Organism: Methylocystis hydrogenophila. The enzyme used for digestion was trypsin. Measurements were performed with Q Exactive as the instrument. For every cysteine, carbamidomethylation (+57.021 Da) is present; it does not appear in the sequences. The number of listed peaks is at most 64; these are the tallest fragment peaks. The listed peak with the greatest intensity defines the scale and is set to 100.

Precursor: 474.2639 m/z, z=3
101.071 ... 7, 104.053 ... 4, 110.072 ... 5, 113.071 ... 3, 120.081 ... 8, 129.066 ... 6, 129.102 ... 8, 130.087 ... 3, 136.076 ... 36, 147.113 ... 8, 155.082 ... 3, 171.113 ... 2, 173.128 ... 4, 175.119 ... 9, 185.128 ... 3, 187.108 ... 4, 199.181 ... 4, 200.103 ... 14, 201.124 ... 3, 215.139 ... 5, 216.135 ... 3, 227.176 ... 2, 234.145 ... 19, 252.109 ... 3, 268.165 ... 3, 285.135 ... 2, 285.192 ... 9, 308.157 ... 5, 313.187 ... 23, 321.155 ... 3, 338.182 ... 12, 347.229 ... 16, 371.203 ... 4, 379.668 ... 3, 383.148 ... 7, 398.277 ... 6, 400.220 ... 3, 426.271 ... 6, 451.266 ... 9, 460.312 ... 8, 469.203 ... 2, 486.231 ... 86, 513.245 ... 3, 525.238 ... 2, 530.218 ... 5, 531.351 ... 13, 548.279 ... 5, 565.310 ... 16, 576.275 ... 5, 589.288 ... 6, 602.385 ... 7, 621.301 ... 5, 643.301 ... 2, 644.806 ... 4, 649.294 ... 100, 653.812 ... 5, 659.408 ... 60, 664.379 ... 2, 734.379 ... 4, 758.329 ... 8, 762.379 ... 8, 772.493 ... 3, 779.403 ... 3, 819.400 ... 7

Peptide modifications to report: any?
None.

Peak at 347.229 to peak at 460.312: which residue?
Gap: 113.083 | Match: leucine or isoleucine (L/I) | Residue mass: 113.084

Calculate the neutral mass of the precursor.
The m/z less the proton mass (1.00728), all multiplied by 3, is 1419.770 Da.

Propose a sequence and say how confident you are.
1. RVDDYIGAALISK (0.99)

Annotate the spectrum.
int GA-CO (101.071), b2-NH3^2 (120.081), int GA (129.066), y1-H2O (129.102), y1-NH3 (130.087), imm Y (136.076), y1 (147.113), int IG (171.113), int IS-CO (173.128), int AL (185.128), int LI-CO (199.181), int GAA (200.103), int IS (201.124), y2-H2O (216.135), int LI (227.176), y2 (234.145), int IGAA (313.187), y3 (347.229), b3 (371.203), y4 (460.312), b4-NH3 (469.203), b4 (486.231), y5 (531.351), y6 (602.385), a5 (621.301), b5 (649.294), y7 (659.408), a6 (734.379), b6 (762.379), y8 (772.493), b7 (819.400)

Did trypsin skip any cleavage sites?
The peptide has 1, after R1.